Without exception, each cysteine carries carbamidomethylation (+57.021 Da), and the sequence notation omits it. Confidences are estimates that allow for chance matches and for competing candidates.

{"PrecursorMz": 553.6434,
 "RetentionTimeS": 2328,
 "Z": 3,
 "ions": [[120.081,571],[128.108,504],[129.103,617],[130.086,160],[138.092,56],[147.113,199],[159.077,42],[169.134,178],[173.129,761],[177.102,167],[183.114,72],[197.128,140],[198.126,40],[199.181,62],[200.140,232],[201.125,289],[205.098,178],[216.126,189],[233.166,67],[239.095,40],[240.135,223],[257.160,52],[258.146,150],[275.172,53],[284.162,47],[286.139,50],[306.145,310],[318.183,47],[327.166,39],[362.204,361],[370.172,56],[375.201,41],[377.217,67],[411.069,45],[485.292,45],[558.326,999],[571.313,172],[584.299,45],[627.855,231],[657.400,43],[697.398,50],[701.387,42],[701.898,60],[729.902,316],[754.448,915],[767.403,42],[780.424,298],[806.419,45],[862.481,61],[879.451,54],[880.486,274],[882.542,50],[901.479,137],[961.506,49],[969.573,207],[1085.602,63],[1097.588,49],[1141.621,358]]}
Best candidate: VTGFLGDSKPVPVSQK
Conf.: near certain, 99%
Elemental formula: C75H123N19O23; Calculated mass: 1657.9039 Da; Precursor error: +2.7 ppm; Bonds covered: 13 of 15; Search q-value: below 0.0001; From protein: Transcription termination/antitermination protein NusG (nusG, Q57CP3); Protein positions: 85-100; Taxon: Brucella abortus; Precursor neutral mass: 1657.908 Da; Order not shown by the fragments: G6-D7, P12-V13
Explained peaks:
- 558.33: y5
- 754.45: y7
- 173.13: a2
- 129.10: y1-H2O
- 120.08: immonium F
- 362.20: y3
- 1141.62: y11
- 729.90: y14++
- 306.15: int(TGF)
- 780.42: y15++
- 201.13: b2
- 627.86: y12++
- 240.14: b3-H2O
- 969.57: y9
- 147.11: y1
- 169.13: int(PV-CO)
- 205.10: int(GF)
- 571.31: y11++
- 177.10: int(GF-CO)
- 130.09: y1-NH3
- 258.15: b3
- 197.13: int(PV)
- 183.11: b2-H2O
- 138.09: y2++
- 275.17: y2
- 257.16: y2-H2O
- 286.14: int(LGD)
- 882.54: y8
- 318.18: int(GFL)
- 284.16: int(PVS)
- 485.29: y9++
- 657.40: y6
- 159.08: int(TG)
- 701.39: y13++
- 375.20: int(GFLG)

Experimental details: Origin (species): Brucella abortus. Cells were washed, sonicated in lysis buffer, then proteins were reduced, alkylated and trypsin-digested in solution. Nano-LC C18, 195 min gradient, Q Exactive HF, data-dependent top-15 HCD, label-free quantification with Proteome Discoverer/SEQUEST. Recorded for this sample: strain: 104-M; material: cells. Digestion: trypsin.